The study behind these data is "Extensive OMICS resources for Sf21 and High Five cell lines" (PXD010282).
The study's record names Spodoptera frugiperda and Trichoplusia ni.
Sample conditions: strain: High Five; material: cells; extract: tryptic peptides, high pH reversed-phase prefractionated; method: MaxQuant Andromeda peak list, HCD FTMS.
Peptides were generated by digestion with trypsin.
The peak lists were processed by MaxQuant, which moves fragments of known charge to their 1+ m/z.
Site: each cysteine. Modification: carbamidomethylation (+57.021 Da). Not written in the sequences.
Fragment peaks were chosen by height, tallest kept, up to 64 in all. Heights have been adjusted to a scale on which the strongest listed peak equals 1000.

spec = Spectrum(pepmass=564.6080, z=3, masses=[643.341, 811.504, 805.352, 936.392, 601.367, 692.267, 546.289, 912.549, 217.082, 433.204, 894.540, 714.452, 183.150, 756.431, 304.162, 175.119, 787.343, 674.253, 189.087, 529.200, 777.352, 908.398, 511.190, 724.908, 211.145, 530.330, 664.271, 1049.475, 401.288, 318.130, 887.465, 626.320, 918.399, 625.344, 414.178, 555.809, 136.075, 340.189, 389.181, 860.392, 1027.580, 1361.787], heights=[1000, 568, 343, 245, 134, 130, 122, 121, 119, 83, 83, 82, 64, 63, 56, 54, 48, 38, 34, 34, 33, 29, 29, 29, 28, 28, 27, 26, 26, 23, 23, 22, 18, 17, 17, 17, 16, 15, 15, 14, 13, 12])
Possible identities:
* EFHDYLMLPIEER, probability 99%
Modified residues: none
Chemical formula: C77H114N18O23S
Monoisotopic mass: 1690.8025 Da
Error: -0.2 ppm
Source protein: tRNA dimethylallyltransferase (LOC113497756, A0A7E5VY96)
Residues: 329-341
Observed mass: 1690.802 Da
Residues whose order the peaks leave open: E1-H3
Assigned peaks:
* 175.12 = y1 +R
* 304.16 = y2 +E
* 433.20 = y3 +E
* 546.29 = y4 +I
* 643.34 = y5 +P
* 756.43 = y6 +L
* 887.47 = y7 +M
* 414.18 = b3 +EFH
* 529.20 = b4 +D
* 692.27 = b5 +Y
* 805.35 = b6 +L
* 936.39 = b7 +M
* 1049.48 = b8 +L
* 626.32 = y5-NH3
* 511.19 = b4-H2O
* 674.25 = b5-H2O
* 787.34 = b6-H2O
* 664.27 = a5
* 777.35 = a6
* 908.40 = a7
* 183.15 = LP-CO internal
* 211.15 = LP internal
* 340.19 = PIE internal
* 136.08 = imm Y